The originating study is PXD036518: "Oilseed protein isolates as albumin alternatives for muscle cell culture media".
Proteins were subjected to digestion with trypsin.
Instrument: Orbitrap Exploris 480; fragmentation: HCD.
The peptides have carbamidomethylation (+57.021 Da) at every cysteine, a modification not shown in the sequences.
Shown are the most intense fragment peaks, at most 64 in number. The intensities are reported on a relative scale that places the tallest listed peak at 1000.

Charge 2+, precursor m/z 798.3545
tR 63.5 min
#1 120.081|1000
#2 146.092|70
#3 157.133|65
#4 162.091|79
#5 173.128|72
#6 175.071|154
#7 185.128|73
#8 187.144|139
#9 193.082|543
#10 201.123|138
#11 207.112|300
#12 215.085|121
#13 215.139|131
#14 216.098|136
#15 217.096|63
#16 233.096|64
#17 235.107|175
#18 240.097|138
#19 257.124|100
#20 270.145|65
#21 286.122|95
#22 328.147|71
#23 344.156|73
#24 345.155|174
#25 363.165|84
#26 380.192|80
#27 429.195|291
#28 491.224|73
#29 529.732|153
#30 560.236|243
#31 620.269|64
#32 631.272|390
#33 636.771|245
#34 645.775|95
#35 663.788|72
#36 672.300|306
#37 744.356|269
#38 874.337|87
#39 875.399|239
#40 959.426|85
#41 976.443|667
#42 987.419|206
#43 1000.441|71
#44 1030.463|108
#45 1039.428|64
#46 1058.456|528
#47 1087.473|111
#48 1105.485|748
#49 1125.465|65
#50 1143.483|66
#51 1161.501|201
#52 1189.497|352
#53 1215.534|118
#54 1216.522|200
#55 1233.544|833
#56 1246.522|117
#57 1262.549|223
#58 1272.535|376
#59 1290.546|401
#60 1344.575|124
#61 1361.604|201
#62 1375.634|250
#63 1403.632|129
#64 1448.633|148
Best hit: no peptide assigned